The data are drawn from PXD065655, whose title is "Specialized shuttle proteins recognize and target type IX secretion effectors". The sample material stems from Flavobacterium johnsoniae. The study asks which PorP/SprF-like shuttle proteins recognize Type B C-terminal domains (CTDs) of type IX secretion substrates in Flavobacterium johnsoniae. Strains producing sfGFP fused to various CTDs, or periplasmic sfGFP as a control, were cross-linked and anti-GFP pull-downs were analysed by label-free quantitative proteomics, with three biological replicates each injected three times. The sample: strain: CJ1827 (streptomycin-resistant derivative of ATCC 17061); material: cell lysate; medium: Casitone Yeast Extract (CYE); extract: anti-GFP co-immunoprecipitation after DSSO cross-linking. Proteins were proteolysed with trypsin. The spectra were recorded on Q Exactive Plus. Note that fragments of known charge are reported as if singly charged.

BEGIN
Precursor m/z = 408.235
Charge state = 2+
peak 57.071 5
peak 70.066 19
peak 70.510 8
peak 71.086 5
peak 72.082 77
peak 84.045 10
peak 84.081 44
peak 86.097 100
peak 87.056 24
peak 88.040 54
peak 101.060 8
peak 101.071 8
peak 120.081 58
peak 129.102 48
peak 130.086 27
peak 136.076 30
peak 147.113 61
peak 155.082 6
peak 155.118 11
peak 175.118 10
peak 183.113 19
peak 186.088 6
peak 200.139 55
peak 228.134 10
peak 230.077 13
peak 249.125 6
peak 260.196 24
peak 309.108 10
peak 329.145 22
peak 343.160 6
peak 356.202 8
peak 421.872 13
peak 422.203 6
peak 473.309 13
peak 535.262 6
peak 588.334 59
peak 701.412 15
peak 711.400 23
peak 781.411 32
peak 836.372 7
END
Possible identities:
#1 NLDNVIK (prob. 0.95)
Calculated monoisotopic mass: 814.4549 Da
Cleavages seen: 5 of 6
Precursor neutral mass: 814.455 Da
Residues the ladder does not order: N4-V5
Annotation: 72.082 V immonium; 84.081 K-NH3 immonium; 86.097 L/I immonium; 87.056 a1; 88.040 D immonium; 129.102 y1-H2O; 130.086 y1-NH3; 147.113 y1; 200.139 a2; 228.134 b2; 230.077 int. DN; 260.196 y2; 329.145 int. DNV; 343.160 b3; 473.309 y4; 588.334 y5; 701.412 y6